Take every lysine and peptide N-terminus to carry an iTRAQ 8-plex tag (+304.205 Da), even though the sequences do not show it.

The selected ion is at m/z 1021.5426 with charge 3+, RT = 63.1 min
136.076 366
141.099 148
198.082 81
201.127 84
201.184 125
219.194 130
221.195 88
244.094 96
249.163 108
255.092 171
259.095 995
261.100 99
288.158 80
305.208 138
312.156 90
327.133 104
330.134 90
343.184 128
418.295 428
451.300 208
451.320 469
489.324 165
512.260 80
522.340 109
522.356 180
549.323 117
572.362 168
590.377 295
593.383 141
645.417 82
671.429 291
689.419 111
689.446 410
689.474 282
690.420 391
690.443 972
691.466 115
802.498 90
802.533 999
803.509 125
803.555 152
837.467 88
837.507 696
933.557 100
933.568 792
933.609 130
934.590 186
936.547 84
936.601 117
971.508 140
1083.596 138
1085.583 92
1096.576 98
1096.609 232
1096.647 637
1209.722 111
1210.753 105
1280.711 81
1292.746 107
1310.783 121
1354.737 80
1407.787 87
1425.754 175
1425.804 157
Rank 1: IATVLMYLTDVEEGGETVFPAAK - very strong, 99%
Theoretical neutral mass: 3061.6507 Da
Error: -14.6 ppm
From protein: procollagen-proline 4-dioxygenase (Ahy_Scaffold1g107160, A0A444WUM2)
Taxon: Arachis hypogaea
Neutral mass: 3061.606 Da
Fragment matches:
802.533 b5
690.443 y4
933.568 b6
837.507 y5
1096.647 b7
451.320 y1
418.295 b1
689.446 b4
136.076 imm Y
590.377 b3
671.429 b4-H2O
522.356 y2
572.362 b3-H2O
1425.804 b10
593.383 y3
1310.783 b9
936.601 y6
1209.722 b8
1292.746 b9-H2O
244.094 int EGG
1407.787 b10-H2O
1280.711 y10

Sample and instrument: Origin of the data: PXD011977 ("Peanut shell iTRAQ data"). The sample was taken from Arachis hypogaea. Experimental condition: run type: fraction series; material: shell; extract: high-pH reversed-phase peptide fraction; itraq channels: mixed treatment conditions. The digest was prepared with trypsin. The data come from TripleTOF 5600.